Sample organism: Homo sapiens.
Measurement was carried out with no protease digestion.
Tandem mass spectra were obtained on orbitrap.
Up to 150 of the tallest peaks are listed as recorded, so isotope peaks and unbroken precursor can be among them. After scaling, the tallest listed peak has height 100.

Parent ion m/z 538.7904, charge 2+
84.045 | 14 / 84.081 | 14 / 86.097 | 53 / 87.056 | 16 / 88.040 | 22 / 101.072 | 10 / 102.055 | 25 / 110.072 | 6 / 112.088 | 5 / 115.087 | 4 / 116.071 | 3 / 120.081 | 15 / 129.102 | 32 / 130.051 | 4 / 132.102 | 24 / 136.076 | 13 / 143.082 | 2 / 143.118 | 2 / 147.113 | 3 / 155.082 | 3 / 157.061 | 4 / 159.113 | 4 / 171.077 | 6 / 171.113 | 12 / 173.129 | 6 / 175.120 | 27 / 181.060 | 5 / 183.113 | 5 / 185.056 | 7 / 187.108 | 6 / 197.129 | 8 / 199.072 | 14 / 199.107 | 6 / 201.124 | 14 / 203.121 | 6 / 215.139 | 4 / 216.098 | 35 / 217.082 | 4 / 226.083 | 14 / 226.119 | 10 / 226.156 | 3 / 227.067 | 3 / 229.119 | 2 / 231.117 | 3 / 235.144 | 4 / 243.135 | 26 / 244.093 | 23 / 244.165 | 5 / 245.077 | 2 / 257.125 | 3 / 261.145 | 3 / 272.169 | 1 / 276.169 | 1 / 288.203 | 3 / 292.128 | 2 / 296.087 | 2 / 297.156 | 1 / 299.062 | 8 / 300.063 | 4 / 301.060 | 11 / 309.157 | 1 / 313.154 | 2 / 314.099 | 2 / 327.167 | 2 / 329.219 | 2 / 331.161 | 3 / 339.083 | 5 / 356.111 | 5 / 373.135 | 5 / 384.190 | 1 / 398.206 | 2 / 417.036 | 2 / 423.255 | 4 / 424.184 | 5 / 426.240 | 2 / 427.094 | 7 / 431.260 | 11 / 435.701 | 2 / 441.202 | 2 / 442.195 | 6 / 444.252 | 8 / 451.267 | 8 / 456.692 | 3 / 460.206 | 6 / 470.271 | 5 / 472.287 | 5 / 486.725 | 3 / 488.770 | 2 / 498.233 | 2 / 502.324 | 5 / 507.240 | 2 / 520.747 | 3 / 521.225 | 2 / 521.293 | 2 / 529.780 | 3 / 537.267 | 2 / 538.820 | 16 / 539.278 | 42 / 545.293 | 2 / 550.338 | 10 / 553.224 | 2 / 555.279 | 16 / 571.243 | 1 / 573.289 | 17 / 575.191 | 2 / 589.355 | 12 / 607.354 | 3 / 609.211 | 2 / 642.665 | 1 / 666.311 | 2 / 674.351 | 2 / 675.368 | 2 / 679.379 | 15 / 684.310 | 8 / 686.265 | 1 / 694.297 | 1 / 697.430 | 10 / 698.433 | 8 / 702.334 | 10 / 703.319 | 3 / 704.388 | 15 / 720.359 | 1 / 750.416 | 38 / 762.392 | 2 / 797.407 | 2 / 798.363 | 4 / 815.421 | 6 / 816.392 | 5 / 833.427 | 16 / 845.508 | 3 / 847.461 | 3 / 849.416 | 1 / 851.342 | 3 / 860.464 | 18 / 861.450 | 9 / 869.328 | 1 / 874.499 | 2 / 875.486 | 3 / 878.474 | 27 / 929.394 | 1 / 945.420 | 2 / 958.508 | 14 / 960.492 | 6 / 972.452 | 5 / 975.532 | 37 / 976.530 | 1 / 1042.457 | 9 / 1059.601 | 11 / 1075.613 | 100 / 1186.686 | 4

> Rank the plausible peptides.
TPQAEVYLR
Posterior probability: 99%

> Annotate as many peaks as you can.
86.097 [L/I immonium], 750.416 [y6], 975.532 [y8], 175.120 [y1], 878.474 [y7], 102.055 [E immonium], 860.464 [y7-H2O], 679.379 [y5], 84.045 [E-H2O immonium], 958.508 [y8-NH3], 136.076 [Y immonium], 171.113 [a2], 101.072 [Q immonium], 550.338 [y4], 861.450 [y7-NH3], 451.267 [y3], 199.107 [b2], 112.088 [R-NH3 immonium], 288.203 [y2], 327.167 [b3], 398.206 [b4], 309.157 [b3-H2O], 297.156 [int. PQA], 976.530 [y8 iso1]

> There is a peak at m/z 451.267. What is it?
The ion y3 accounts for m/z 451.267: the last 3 residues (YLR), charge 1+.